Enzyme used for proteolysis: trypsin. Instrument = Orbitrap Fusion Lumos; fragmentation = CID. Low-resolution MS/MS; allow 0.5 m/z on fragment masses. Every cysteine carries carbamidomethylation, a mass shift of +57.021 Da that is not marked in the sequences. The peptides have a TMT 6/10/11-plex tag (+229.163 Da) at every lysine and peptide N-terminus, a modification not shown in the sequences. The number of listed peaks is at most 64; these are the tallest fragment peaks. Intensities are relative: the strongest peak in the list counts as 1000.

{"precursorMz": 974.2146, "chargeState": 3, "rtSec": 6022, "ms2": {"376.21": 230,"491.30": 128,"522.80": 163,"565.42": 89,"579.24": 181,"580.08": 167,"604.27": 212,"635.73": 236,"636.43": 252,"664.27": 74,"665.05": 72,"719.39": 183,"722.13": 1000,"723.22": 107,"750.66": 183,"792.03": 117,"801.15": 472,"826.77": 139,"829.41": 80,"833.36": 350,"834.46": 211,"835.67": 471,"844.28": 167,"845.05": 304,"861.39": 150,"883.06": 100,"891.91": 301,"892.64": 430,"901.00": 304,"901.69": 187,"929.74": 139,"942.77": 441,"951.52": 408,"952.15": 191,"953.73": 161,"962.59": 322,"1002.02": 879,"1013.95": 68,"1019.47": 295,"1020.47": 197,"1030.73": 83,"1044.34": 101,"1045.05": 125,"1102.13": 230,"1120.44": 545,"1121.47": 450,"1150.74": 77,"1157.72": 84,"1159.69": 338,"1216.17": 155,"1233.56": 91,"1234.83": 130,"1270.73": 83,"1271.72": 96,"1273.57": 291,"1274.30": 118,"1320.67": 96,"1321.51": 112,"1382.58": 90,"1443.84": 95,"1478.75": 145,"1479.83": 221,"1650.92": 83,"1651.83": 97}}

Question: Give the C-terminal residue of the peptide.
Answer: It is lysine (K).

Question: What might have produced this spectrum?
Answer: KEIQSLLGDGTSITWNDLDK
Confidence in the match: secure

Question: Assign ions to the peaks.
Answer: 376.21 y1 | 491.30 y2 | 604.27 y3 | 719.39 y4 | 833.36 y5 | 1019.47 y6 | 1120.44 y7 | 1233.56 y8 | 1320.67 y9 | 1478.75 y11 | 829.41 b3 | 522.80 b5++ | 1157.72 b6 | 579.24 b6++ | 1270.73 b7 | 635.73 b7++ | 664.27 b8++ | 722.13 b9++ | 750.66 b10++ | 801.15 b11++ | 844.28 b12++ | 901.00 b13++ | 951.52 b14++ | 1045.05 b15++ | 1273.57 b19++ | 792.03 b11-H2O++ | 835.67 b12-H2O++ | 891.91 b13-H2O++ | 834.46 y5 M+1 | 1020.47 y6 M+1 | 1121.47 y7 M+1